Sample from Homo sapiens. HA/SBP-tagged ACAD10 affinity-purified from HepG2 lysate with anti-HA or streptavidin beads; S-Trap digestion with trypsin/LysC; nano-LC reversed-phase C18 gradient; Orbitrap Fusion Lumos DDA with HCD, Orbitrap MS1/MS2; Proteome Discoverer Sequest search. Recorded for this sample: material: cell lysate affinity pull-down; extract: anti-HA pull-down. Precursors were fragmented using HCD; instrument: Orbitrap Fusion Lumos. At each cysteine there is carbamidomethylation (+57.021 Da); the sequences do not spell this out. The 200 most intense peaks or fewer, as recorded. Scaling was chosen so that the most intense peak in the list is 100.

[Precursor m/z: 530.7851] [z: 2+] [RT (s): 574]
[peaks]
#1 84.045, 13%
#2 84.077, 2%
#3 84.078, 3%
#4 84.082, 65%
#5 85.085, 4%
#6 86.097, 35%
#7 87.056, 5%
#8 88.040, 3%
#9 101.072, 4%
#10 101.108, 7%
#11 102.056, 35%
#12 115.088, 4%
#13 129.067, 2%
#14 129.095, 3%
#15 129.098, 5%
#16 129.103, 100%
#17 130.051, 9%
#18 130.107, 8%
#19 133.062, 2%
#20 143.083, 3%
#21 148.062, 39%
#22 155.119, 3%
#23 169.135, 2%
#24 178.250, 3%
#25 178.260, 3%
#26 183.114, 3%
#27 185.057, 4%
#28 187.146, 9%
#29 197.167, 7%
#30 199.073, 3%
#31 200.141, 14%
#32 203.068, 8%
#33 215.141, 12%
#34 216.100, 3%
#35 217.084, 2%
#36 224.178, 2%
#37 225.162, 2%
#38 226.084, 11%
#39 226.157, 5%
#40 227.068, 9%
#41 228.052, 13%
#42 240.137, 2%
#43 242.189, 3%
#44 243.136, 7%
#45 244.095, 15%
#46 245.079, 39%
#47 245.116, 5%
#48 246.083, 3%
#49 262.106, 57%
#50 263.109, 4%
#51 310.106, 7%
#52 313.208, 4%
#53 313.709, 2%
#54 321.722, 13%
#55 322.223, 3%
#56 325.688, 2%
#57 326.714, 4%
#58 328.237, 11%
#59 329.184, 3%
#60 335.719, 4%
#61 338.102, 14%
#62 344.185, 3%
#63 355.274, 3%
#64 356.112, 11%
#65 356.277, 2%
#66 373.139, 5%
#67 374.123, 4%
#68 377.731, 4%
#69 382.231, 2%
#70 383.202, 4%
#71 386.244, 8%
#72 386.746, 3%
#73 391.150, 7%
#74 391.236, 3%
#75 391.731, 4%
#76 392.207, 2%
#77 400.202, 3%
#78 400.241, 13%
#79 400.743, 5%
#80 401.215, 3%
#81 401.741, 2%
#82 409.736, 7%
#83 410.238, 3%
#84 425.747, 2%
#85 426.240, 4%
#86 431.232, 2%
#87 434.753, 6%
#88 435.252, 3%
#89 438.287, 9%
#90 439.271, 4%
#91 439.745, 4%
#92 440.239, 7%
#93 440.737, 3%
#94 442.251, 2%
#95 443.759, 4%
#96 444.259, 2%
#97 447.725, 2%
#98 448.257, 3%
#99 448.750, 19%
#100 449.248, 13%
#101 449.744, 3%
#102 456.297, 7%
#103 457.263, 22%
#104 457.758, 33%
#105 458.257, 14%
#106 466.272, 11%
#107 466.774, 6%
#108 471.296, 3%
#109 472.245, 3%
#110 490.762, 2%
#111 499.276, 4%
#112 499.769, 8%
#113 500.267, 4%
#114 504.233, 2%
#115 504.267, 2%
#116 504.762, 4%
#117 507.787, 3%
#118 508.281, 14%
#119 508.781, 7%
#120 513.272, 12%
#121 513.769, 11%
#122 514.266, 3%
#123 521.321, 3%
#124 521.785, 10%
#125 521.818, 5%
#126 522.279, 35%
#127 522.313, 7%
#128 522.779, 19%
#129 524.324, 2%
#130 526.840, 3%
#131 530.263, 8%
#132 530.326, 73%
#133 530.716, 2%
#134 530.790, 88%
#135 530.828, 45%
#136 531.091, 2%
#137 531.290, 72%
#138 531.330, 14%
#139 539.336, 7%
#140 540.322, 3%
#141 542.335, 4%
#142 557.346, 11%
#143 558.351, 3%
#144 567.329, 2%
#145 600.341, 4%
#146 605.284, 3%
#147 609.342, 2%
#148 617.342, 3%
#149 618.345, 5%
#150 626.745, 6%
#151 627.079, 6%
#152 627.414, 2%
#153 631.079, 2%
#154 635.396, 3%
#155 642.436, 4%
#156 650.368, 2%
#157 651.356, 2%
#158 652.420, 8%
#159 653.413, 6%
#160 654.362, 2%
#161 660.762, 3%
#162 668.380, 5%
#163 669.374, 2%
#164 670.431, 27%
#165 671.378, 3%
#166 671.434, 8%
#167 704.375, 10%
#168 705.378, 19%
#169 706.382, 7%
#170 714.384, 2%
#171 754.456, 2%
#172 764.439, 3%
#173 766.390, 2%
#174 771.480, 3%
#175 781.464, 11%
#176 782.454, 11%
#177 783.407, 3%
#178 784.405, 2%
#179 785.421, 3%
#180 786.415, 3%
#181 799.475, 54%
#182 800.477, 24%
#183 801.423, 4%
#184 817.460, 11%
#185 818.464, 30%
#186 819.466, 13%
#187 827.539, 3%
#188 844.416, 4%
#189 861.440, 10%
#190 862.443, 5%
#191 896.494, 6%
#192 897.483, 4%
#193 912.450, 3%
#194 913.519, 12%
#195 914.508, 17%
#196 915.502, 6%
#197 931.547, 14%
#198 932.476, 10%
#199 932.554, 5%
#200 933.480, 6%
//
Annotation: 148.062 is y1 +E, 262.106 is y2 +N, 391.150 is y3 +E, 504.233 is y4 +L, 605.284 is y5 +T, 861.440 is y7 +KQ, 932.476 is y8 +A, 200.141 is b2 +KA, 328.237 is b3 +K, 456.297 is b4 +Q, 557.346 is b5 +T, 670.431 is b6 +L, 335.719 is b6^2, 799.475 is b7 +E, 400.241 is b7^2, 913.519 is b8 +N, 457.263 is b8^2, 130.051 is y1-H2O, 244.095 is y2-H2O, 245.079 is y2-NH3, 373.139 is y3-H2O, 374.123 is y3-NH3, 844.416 is y7-NH3, 183.114 is b2-NH3, 438.287 is b4-H2O, 439.271 is b4-NH3, 539.336 is b5-H2O, 540.322 is b5-NH3, 652.420 is b6-H2O, 326.714 is b6-H2O^2, 781.464 is b7-H2O, 782.454 is b7-NH3, 391.236 is b7-H2O^2, 391.731 is b7-NH3^2, 896.494 is b8-NH3, 448.257 is b8-H2O^2, 448.750 is b8-NH3^2, 101.108 is a1, 642.436 is a6, 771.480 is a7, 521.785 is precursor-H2O^2, 522.279 is precursor-NH3^2, 530.790 is precursor^2, 187.146 is int. TL-CO, 215.141 is int. TL, 243.136 is int. LE, 344.185 is int. TLE, 471.296 is int. KQTL, 472.245 is int. QTLE, 84.045 is immonium E-H2O, 84.082 is immonium K-NH3, 86.097 is immonium L/I, 87.056 is immonium N, 101.072 is immonium Q, 102.056 is immonium E, 85.085 is immonium K-NH3 M+1, 246.083 is y2-NH3 M+1, 263.109 is y2 M+1, 400.743 is b7^2 M+1, 449.248 is b8-NH3^2 M+1, 522.779 is precursor-NH3^2 M+1, 531.290 is precursor^2 M+1, 558.351 is b5 M+1, 671.434 is b6 M+1, 800.477 is b7 M+1, 862.443 is y7 M+1, 933.480 is y8 M+1
Possible sequences:
* KAKQTLENE | 99%
Elemental formula: C44H77N13O17
Monoisotopic mass: 1059.5560 Da
Error: -0.4 ppm
Intensity explained: 52%
Cleavages seen: 8 of 8
Residues the ladder does not order: none